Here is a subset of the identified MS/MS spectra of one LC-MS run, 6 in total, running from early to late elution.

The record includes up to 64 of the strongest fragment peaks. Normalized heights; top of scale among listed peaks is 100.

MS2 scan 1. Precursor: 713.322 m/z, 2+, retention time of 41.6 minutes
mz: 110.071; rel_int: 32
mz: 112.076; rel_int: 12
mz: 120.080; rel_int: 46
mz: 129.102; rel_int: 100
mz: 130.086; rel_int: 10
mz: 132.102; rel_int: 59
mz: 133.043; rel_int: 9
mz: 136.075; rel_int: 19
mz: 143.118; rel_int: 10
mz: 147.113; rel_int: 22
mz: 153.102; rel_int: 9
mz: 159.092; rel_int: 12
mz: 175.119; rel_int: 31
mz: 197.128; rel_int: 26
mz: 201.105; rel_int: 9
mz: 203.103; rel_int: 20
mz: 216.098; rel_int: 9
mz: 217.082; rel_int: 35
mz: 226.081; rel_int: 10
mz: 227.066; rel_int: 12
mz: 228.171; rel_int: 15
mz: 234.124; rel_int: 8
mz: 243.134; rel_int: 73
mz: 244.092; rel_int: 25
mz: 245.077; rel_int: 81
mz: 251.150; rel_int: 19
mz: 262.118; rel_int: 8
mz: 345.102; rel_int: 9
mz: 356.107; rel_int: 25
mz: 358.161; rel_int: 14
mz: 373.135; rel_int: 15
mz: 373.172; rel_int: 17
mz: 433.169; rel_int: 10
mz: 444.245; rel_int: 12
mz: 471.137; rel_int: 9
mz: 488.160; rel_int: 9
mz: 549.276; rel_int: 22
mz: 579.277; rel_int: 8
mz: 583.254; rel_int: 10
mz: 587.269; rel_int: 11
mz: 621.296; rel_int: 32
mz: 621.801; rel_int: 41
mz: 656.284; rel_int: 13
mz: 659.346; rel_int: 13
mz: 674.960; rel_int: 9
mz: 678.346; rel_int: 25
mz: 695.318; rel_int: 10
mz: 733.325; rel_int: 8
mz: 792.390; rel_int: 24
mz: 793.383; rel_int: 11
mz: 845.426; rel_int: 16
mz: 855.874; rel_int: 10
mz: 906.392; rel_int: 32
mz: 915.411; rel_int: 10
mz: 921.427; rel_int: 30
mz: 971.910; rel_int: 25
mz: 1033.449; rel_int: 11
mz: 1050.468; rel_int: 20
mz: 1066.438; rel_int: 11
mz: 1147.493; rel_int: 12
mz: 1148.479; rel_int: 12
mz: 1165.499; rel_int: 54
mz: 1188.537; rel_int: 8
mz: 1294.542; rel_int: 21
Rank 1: VKDTSFNEEDEL (prob. 99%)
Peak identities: y1 132.102 | b2 228.171 | b4 444.245 | b6 678.346 | b7 792.390 | b8 921.427 | b9 1050.468 | b10 1165.499 | b10 2+ 583.254 | b11 1294.542 | y2-H2O 243.134 | y3-H2O 358.161 | b9-NH3 1033.449 | b10-H2O 1147.493 | b10-NH3 1148.479 | NEE internal 373.135 | NEED internal 488.160 | immonium F 120.080

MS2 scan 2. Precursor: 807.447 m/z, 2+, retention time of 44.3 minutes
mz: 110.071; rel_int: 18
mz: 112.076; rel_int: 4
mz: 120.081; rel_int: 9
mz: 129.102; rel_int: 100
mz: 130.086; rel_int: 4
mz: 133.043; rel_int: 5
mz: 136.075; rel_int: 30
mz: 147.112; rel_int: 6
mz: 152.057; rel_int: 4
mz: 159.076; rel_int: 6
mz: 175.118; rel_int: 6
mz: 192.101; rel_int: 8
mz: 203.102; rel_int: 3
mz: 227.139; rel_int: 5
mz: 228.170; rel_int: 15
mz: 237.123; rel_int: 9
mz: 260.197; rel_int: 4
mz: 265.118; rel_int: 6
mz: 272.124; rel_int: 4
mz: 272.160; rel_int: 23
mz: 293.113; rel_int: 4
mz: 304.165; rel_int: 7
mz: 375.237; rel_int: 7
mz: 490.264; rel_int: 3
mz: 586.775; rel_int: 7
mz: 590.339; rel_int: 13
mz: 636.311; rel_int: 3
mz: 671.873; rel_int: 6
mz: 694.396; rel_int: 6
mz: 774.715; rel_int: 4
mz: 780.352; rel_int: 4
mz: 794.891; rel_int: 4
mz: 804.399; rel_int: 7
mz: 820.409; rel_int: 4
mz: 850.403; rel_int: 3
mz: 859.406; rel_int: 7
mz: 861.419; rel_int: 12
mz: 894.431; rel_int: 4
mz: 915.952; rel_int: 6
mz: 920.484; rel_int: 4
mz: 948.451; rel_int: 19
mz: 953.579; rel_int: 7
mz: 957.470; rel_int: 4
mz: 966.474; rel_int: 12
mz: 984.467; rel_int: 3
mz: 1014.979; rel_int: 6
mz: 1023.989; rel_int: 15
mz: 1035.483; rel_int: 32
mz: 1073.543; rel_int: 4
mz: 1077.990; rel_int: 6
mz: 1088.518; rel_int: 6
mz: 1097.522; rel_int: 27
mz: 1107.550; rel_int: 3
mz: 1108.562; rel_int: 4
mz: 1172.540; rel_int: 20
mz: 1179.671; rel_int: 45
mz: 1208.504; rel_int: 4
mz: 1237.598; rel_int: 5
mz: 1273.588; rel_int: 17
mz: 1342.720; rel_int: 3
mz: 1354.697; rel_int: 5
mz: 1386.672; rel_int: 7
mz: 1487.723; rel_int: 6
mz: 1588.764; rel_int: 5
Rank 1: SALYPEPIRTPEIK (prob. 90%)
Peak identities: y1 147.112 | y2 260.197 | y8 953.579 | y10 1179.671 | y10 2+ 590.339 | y11 2+ 671.873 | b2 159.076 | b3 272.160 | b12 1354.697 | y1-H2O 129.102 | y1-NH3 130.086 | immonium Y 136.075
Another precursor seems to contribute: VKFNTIETTLTHSSGPASYGGPR, charge 3, m/z 807.41; its peaks: y1 175.118 | b2 228.170 | b3 375.237 | y6 636.311 | y8 804.399 | y9 861.419 | y10 948.451 | y11 1035.483 | y12 1172.540 | y13 1273.588 | y14 1386.672 | y15 1487.723 | y16 1588.764

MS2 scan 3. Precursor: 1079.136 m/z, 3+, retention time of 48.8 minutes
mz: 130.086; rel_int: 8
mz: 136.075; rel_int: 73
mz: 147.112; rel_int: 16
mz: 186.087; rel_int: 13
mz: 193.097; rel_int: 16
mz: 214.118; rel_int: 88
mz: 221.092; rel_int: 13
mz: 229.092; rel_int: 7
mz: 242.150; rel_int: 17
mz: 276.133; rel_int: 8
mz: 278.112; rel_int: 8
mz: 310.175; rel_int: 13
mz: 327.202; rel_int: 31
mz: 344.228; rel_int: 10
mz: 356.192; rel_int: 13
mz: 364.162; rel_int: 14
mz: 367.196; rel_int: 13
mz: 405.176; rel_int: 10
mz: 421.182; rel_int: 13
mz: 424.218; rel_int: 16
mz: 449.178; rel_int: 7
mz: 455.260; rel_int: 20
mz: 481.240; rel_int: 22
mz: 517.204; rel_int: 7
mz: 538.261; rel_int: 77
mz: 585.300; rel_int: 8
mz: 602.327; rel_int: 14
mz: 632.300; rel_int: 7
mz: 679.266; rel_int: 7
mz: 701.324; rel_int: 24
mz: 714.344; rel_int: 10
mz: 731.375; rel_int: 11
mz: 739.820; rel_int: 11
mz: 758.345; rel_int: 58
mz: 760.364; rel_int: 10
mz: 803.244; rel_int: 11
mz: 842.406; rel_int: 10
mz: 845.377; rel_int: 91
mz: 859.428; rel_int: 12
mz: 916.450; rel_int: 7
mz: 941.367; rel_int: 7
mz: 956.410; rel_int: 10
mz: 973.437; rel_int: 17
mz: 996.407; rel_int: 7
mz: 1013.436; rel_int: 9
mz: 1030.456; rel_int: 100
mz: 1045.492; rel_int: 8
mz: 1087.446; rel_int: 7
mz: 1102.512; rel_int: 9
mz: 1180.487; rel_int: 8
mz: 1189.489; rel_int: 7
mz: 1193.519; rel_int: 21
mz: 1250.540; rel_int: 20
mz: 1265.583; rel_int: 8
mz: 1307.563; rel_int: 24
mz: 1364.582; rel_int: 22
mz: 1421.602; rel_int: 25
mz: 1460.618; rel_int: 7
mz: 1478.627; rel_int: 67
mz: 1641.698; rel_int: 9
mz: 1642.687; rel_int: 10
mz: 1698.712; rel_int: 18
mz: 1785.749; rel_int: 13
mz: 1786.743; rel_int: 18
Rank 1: VNIQFEGAGEGYGQSGYGGGGGYGQSGYGGGGYK (prob. 99%)
Peak identities: y1 147.112 | y2 310.175 | y3 367.196 | y4 424.218 | y5 481.240 | y6 538.261 | y7 701.324 | y8 758.345 | y9 845.377 | y10 973.437 | y11 1030.456 | y12 1193.519 | y13 1250.540 | y14 1307.563 | y15 1364.582 | y16 1421.602 | y17 1478.627 | y17 2+ 739.820 | y18 1641.698 | y19 1698.712 | y20 1785.749 | b2 214.118 | b3 327.202 | b4 455.260 | b5 602.327 | b6 731.375 | b8 859.428 | b9 916.450 | b10 1045.492 | b11 1102.512 | b12 1265.583 | y1-NH3 130.086 | y10-NH3 956.410 | y11-NH3 1013.436 | y17-H2O 1460.618 | y24-NH3 2+ 1087.446 | b5-NH3 585.300 | b6-NH3 714.344 | b8-NH3 842.406 | GQ internal 186.087 | GY-CO internal 193.097 | GY internal 221.092 | GGGG internal 229.092 | IQ internal 242.150 | QF internal 276.133 | GYG internal 278.112 | NIQ internal 356.192 | QFE internal 405.176 | immonium Y 136.075 | y18 isotope 1642.687 | y20 isotope 1786.743

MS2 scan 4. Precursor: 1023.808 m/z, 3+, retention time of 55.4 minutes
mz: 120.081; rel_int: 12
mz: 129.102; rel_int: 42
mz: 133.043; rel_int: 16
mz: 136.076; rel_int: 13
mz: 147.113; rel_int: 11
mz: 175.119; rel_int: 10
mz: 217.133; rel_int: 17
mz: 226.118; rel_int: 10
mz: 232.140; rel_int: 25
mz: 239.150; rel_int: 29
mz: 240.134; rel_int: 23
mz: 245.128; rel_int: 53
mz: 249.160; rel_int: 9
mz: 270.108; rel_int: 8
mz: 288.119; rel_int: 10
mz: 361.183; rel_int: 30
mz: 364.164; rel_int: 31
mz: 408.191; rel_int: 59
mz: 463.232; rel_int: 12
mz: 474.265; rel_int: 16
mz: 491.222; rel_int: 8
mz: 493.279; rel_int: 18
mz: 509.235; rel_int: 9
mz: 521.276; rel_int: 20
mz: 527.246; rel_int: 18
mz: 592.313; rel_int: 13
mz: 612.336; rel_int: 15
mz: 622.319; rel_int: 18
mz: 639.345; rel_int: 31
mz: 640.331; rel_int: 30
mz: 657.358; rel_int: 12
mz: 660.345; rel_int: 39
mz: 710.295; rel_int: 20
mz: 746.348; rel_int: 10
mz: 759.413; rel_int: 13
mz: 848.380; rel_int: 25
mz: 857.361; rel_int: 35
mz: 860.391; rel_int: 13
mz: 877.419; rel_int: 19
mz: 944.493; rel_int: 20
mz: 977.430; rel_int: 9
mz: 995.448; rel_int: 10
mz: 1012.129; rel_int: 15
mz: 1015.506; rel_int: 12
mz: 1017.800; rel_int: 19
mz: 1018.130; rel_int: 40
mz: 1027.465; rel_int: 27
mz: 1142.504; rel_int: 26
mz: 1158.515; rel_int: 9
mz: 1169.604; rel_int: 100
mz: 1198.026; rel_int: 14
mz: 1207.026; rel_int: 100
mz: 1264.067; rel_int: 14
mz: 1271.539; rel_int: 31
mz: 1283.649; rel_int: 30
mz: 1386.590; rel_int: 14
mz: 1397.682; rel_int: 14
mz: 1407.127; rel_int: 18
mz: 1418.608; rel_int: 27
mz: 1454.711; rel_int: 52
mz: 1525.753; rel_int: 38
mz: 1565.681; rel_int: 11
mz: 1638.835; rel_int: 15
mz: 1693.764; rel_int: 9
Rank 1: QKGTEIPGTGEYDKFFEDGIFSC(cam)VGC(cam)K (prob. 99%)
Peak identities: y1 147.113 | y3 364.164 | y4 463.232 | y6 710.295 | y7 857.361 | y9 1027.465 | y10 1142.504 | y11 1271.539 | y12 1418.608 | y13 1565.681 | y14 1693.764 | y21 2+ 1207.026 | y25 2+ 1407.127 | b6 657.358 | y1-H2O 129.102 | y16-H2O 2+ 977.430 | y21-H2O 2+ 1198.026 | b2-H2O 239.150 | b2-NH3 240.134 | b2-H2O 2+ 120.081 | b5-NH3 527.246 | b6-H2O 639.345 | b6-NH3 640.331 | parent-H2O 3+ 1017.800 | parent-NH3 3+ 1018.130 | GTE-H2O internal 270.108 | GTE internal 288.119 | immonium C(cam) 133.043 | immonium Y 136.076

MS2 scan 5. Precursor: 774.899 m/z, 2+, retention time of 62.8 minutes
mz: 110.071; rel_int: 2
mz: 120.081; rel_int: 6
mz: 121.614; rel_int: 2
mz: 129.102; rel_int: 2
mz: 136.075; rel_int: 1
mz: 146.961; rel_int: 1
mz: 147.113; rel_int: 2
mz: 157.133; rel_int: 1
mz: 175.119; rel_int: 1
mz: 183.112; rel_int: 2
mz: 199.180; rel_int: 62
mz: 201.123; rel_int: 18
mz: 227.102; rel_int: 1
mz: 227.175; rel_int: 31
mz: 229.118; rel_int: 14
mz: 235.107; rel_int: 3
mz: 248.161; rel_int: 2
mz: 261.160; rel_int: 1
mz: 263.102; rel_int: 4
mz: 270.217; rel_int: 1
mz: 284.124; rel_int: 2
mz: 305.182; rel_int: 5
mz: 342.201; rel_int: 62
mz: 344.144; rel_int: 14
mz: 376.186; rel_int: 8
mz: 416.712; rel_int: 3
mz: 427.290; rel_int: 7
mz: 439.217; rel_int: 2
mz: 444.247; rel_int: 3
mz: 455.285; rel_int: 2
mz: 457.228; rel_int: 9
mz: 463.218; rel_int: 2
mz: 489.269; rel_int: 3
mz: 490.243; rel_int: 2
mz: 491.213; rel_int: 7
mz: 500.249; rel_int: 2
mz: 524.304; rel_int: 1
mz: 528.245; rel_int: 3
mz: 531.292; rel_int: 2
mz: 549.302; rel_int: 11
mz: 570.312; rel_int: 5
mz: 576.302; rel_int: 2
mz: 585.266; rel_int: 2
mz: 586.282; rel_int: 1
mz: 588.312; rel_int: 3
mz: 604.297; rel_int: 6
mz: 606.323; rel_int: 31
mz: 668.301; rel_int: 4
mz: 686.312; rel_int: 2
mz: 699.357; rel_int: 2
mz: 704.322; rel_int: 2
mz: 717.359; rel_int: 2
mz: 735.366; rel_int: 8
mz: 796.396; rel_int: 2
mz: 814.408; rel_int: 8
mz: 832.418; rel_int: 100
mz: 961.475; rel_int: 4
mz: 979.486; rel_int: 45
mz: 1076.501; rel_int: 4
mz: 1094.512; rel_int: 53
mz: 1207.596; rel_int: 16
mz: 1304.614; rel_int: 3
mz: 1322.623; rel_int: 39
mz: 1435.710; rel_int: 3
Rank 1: LLDIDFPEGPFGTK (prob. 99%)
Peak identities: y1 147.113 | y2 248.161 | y3 305.182 | y5 549.302 | y6 606.323 | y7 735.366 | y8 832.418 | y8 2+ 416.712 | y9 979.486 | y9 2+ 490.243 | y10 1094.512 | y11 1207.596 | y11 2+ 604.297 | y12 1322.623 | y13 1435.710 | b2 227.175 | b3 342.201 | b4 455.285 | b5 570.312 | y1-H2O 129.102 | y5-H2O 531.292 | y6-H2O 588.312 | y7-H2O 717.359 | y8-H2O 814.408 | y9-H2O 961.475 | y10-H2O 1076.501 | y12-H2O 1304.614 | a2 199.180 | a4 427.290 | LD-CO internal 201.123 | PE internal 227.102 | LD internal 229.118 | DF-CO internal 235.107 | DF internal 263.102 | PEG internal 284.124 | DID internal 344.144 | IDF internal 376.186 | LDID internal 457.228 | DIDF internal 491.213 | PEGPF internal 528.245 | PEGPFG internal 585.266 | immonium F 120.081

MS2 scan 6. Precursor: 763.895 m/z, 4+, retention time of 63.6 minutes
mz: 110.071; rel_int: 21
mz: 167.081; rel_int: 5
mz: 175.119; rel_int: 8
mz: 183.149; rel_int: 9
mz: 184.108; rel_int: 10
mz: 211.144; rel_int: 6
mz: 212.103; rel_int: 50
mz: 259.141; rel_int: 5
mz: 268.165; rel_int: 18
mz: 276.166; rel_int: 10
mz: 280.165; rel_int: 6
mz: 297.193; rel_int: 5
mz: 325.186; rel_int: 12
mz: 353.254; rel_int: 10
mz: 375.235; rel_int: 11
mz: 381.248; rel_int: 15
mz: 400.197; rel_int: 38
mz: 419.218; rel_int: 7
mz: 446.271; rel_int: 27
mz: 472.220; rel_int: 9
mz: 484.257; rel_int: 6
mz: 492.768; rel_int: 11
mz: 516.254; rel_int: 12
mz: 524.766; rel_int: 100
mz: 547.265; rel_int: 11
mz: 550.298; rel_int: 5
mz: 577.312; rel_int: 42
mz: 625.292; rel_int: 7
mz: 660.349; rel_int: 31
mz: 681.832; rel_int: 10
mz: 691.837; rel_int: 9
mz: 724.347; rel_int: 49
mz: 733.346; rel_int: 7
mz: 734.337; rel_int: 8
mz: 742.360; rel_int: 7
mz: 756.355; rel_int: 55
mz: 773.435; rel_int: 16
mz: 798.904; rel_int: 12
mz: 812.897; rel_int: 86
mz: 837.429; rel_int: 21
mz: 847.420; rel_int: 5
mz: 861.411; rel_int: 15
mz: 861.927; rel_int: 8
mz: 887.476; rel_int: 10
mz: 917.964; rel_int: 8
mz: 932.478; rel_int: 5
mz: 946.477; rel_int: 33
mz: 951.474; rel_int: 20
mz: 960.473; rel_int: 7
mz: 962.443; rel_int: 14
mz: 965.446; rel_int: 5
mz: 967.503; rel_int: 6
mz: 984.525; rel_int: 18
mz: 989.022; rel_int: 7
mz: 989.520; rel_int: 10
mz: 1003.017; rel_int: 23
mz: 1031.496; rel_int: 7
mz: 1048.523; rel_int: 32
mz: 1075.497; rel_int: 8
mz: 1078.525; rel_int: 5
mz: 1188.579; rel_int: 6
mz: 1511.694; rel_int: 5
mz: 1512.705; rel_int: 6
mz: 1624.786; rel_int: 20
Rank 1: VYHFWQVDLGHELPIGLPNIM(ox)MAVTR (prob. 95%)
Peak identities: y1 175.119 | y2 276.166 | y3 375.235 | y4 446.271 | y5 577.312 | y6 724.347 | y7 837.429 | y7 2+ 419.218 | y8 951.474 | y9 1048.523 | y9 2+ 524.766 | b3 400.197 | b4 547.265 | b5 733.346 | b7 960.473 | b8 1075.497 | b9 1188.579 | b11 2+ 691.837 | b12 1511.694 | b12 2+ 756.355 | b13 1624.786 | b13 2+ 812.897 | b15 2+ 917.964 | b16 2+ 946.477 | b17 2+ 1003.017 | y2-NH3 259.141 | y6-CH4SO 660.349 | y7-CH4SO 773.435 | y8-CH4SO 887.476 | y9-CH4SO 984.525 | y9-NH3 1031.496 | y9-CH4SO 2+ 492.768 | y9-NH3 2+ 516.254 | a7 932.478 | LP-CO internal 183.149 | PN-CO internal 184.108 | LP internal 211.144 | PN internal 212.103 | PIG internal 268.165 | LPN internal 325.186 | LPIG internal 381.248 | PNIM(ox) internal 472.220 | immonium H 110.071 | b12 isotope 1512.705

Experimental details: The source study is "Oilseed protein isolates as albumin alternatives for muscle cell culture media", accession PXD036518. Recorded for this sample: organism: Brassica napus; material: rapeseed protein isolate; extract: alkaline extraction, acid precipitation, soluble at pH 7.2, ultrafiltration 3 kDa. Enzyme used for proteolysis: trypsin. Which instrument and fragmentation? Orbitrap Exploris 480 and HCD.